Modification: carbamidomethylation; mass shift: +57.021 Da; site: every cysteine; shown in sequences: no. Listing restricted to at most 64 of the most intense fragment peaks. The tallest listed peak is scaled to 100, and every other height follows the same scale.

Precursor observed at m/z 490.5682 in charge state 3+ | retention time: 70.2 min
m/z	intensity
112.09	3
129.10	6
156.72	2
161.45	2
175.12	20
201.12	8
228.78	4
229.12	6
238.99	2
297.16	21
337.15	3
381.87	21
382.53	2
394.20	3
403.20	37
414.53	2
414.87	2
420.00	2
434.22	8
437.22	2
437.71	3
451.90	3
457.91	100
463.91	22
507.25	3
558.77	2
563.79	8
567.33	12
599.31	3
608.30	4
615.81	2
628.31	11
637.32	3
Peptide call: VEIRS[Phospho]PDRFDR (confidence 0.99)
Molecular formula: C59H97N20O22P
Theoretical neutral mass: 1468.6824 Da
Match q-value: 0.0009
From protein: Serine/threonine-protein kinase spk-1 (spk-1, Q03563)
Protein positions: 679-689
Species: Caenorhabditis elegans
Precursor neutral mass: 1468.683 Da
Peak assignments: y1 at 175.12, y3 at 437.22, y4++ at 297.16, y6++ at 403.20, y9+++ at 414.53, b2 at 229.12, y6-H2O++ at 394.20, y7-H3PO4++ at 437.71, b5-H3PO4 at 567.33, b10-H3PO4++ at 599.31, a2 at 201.12, parent-H3PO4+++ at 457.91, imm. R-NH3 at 112.09, y9+++ M+1 at 414.87

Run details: Taxon: Caenorhabditis elegans. Young adult worms sonicated in PTS buffer; biotinylated proteins enriched on streptavidin agarose; reduced, alkylated, trypsin digested, detergent removed, C18 desalted. The sample was digested using trypsin. MS/MS on Q Exactive HF, fragmentation by HCD.